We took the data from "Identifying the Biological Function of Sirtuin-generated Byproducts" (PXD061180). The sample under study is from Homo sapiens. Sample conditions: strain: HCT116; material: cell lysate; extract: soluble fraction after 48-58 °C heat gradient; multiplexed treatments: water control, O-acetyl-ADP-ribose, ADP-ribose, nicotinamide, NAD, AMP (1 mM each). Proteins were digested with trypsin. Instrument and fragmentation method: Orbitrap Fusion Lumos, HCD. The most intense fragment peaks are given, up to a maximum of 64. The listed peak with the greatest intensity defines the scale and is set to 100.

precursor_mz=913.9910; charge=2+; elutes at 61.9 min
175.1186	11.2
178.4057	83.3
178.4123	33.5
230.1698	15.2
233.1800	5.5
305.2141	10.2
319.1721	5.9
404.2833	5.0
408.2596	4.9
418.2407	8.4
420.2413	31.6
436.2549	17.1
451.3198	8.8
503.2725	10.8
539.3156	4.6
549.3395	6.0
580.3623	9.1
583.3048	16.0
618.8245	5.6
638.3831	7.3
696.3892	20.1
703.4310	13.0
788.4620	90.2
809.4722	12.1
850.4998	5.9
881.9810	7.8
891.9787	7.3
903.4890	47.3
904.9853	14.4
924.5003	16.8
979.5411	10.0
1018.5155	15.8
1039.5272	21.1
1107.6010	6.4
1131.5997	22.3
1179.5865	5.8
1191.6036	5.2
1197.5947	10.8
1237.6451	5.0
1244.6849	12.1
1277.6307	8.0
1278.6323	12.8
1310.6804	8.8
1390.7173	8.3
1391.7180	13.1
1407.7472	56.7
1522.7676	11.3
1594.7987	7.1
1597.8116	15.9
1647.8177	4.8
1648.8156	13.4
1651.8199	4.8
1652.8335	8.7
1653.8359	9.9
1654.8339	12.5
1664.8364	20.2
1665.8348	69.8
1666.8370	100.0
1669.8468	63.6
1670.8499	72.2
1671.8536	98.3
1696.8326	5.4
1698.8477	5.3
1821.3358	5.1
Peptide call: (+304.21)-DYLLDDGTLVVSGR 0.99
Formula: C74[13C]7H132N18[15N]2O27 | Theoretical neutral mass: 1825.9746 Da | Precursor mass error: -3.9 ppm | Intensity explained: 36% | Backbone bonds with an ion: 11 of 13 | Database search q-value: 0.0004 | Protein match: Translation initiation factor eIF2 assembly protein (CDC123, O75794) | Residues: 36-49 | Protein's organism: Homo sapiens
Peak annotations:
788.4620 y8
1407.7472 y13
903.4890 y9
420.2413 b1
1131.5997 y11
1039.5272 b6
696.3892 b3
924.5003 b5
583.3048 b2
1018.5155 y10
904.9853 precursor-H2O 2+
1391.7180 y13-NH3 13C
809.4722 b4
1244.6849 y12
175.1186 y1
1197.5947 b8
305.2141 intact tag
1310.6804 b9
418.2407 y4
1390.7173 y13-NH3
319.1721 y3
1179.5865 b8-H2O